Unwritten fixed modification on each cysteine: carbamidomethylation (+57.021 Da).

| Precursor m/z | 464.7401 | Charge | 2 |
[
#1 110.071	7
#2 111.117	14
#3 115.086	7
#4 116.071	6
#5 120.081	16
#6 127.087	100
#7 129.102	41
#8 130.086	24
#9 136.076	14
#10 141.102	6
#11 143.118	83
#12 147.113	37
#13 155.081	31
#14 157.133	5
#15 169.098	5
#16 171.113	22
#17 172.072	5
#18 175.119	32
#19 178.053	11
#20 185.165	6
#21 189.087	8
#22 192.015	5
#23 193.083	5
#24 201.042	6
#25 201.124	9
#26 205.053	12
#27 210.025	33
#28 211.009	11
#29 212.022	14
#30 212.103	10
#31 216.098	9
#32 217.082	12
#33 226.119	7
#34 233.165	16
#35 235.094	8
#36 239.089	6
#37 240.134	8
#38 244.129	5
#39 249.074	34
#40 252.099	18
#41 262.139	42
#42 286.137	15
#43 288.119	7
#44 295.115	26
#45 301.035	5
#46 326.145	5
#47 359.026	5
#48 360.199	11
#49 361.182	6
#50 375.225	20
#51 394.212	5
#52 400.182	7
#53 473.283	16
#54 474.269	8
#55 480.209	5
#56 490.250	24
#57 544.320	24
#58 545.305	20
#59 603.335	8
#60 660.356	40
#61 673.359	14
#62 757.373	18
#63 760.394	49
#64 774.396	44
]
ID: GPNGLDLDK (confidence 0.99)
Modified residues: none | Elemental formula: C39H65N11O15 | Calculated mass: 927.4662 Da | Precursor error: -0.6 ppm | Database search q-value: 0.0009 | Precursor neutral mass: 927.466 Da
Annotated peaks: 147.113 [y1], 262.139 [y2], 375.225 [y3], 490.250 [y4], 603.335 [y5], 660.356 [y6], 774.396 [y7], 155.081 [b2], 326.145 [b4], 129.102 [y1-18], 130.086 [y1-17], 244.129 [y2-18], 757.373 [y7-17], 252.099 [b3-17], 127.087 [a2], 286.137 [GLD internal], 400.182 [NGLD internal]

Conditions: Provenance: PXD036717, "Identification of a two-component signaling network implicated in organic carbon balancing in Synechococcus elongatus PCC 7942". The sample derives from Synechococcus elongatus PCC 7942 = FACHB-805. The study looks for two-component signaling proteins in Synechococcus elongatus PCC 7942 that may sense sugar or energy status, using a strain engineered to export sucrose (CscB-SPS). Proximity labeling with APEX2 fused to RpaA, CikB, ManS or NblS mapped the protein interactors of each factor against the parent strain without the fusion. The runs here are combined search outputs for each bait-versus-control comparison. Recorded for this sample: strain: PCC 7942; material: cells; genotype: sucrose export strain (CscB-SPS); extract: streptavidin-enriched biotinylated proteins; comparison: ManS-APEX2 bait versus parent strain without fusion. Digestion enzyme: trypsin. Instrument = Q Exactive. Fragment peaks have been charge-reduced to 1+ wherever their charge could be determined.